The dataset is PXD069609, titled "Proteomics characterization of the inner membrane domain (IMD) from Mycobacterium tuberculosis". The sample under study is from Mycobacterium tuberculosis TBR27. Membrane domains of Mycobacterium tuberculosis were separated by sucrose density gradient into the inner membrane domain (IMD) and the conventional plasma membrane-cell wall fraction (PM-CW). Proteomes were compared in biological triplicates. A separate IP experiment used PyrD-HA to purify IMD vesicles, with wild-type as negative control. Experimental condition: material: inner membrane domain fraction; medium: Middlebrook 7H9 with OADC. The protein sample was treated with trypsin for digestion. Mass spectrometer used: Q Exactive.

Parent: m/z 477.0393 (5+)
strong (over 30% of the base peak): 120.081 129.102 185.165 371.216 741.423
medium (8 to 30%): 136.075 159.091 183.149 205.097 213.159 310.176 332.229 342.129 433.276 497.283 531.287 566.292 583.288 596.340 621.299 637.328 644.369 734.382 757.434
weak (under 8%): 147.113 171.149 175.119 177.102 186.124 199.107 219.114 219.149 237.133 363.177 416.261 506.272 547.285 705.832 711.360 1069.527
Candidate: FGGAVVHPQHWPEDLDYTGKK [probable, 90%]
Modifications: none | Elemental formula: C110H157N29O31 | Precursor neutral mass: 2380.160 Da
Fragment annotation:
ion	m/z
imm(F)	120.081
y(1)-H2O	129.102
imm(Y)	136.075
y(1)	147.113
imm(W)	159.091
a(2)	177.102
b(2)	205.097
y(3)	332.229
internal PED	342.129
internal HPQ	363.177
y(4)	433.276
b(6)	531.287
y(10)++	583.288
y(5)	596.340
y(6)	711.360